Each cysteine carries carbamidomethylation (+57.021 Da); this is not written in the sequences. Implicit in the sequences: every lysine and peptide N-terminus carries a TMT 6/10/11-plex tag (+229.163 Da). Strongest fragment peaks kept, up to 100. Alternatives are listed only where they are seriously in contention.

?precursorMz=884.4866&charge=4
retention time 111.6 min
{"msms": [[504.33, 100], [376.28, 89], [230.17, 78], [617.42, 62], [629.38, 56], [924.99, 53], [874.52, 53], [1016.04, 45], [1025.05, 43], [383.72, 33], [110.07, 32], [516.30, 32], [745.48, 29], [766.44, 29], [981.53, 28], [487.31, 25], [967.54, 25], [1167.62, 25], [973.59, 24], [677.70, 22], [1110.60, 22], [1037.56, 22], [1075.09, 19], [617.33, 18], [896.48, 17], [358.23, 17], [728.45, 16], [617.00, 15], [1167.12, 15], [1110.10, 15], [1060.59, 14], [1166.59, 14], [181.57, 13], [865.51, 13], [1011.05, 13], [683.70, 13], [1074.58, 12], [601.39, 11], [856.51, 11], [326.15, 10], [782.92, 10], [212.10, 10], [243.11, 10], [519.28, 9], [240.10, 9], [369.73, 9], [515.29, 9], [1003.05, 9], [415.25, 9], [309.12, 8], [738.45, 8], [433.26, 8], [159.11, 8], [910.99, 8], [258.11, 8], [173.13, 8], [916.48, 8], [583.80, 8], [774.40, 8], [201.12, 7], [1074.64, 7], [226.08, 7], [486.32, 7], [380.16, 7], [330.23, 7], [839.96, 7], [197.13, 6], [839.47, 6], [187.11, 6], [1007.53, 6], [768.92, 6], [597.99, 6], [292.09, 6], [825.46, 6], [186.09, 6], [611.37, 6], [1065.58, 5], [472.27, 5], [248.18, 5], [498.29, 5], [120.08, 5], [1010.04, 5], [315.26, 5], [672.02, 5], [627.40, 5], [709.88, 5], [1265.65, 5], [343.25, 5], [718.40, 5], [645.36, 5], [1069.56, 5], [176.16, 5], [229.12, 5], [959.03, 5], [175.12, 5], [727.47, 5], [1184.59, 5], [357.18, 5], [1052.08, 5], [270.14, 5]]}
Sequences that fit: {"QGTLHVGDEIREINGISVANQTVEQLQK": "99%"}
PTMs: only the fixed ones; Formula: C146[13C]8H258N42[15N]2O50; Theoretical neutral mass: 3533.9208 Da; Matched intensity: 81%; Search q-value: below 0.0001; Observed mass: 3533.917 Da
Annotation:
| m/z | ion |
|---|---|
| 376.28 | y1+ |
| 504.33 | y2+ |
| 617.42 | y3+ |
| 745.48 | y4+ |
| 874.52 | y5+ |
| 973.59 | y6+ |
| 1074.64 | y7+ |
| 358.23 | b1+ |
| 415.25 | b2+ |
| 516.30 | b3+ |
| 629.38 | b4+ |
| 766.44 | b5+ |
| 383.72 | b5++ |
| 865.51 | b6+ |
| 433.26 | b6++ |
| 1037.56 | b8+ |
| 519.28 | b8++ |
| 1166.59 | b9+ |
| 583.80 | b9++ |
| 718.40 | b11++ |
| 782.92 | b12++ |
| 896.48 | b14++ |
| 597.99 | b14+++ |
| 924.99 | b15++ |
| 617.00 | b15+++ |
| 981.53 | b16++ |
| 1025.05 | b17++ |
| 683.70 | b17+++ |
| 1074.58 | b18++ |
| 1110.10 | b19++ |
| 1167.12 | b20++ |
| 486.32 | y2-H2O+ |
| 487.31 | y2-NH3+ |
| 727.47 | y4-H2O+ |
| 728.45 | y4-NH3+ |
| 856.51 | y5-H2O+ |
| 498.29 | b3-H2O+ |
| 611.37 | b4-H2O+ |
| 709.88 | b11-NH3++ |
| 774.40 | b12-NH3++ |
| 916.48 | b15-NH3++ |
| 1016.04 | b17-H2O++ |
| 1065.58 | b18-H2O++ |
| 330.23 | a1+ |
| 601.39 | a4+ |
| 738.45 | a5+ |
| 159.11 | internal-SV-CO |
| 173.13 | internal-IS-CO |
| 186.09 | internal-AN |
| 187.11 | internal-SV |
| 201.12 | internal-IS |
| 229.12 | internal-VE |
| 240.10 | internal-EQ-H2O |
| 243.11 | internal-NQ |
| 258.11 | internal-EQ |
| 357.18 | internal-EIN |
| 110.07 | Imm-H |
| 230.17 | cleaved tag |
| 617.33 | b15+++ isotope |
| 1075.09 | b18++ isotope |
| 1110.60 | b19++ isotope |
| 1167.62 | b20++ isotope |

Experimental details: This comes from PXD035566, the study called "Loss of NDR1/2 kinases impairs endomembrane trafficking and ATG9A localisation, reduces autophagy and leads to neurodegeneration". Sample species: Mus musculus. The sample: strain: C57BL/6J background; material: hippocampus; time: postnatal day 20; extract: total proteome (phospho-enrichment flow-through), high-pH reversed-phase fraction; tmt mix: 5 control and 5 Ndr1/2 double knockout hippocampi; fraction: high-pH fraction 4. Digestion enzyme: trypsin. Instrument: Orbitrap Eclipse; fragmentation: HCD.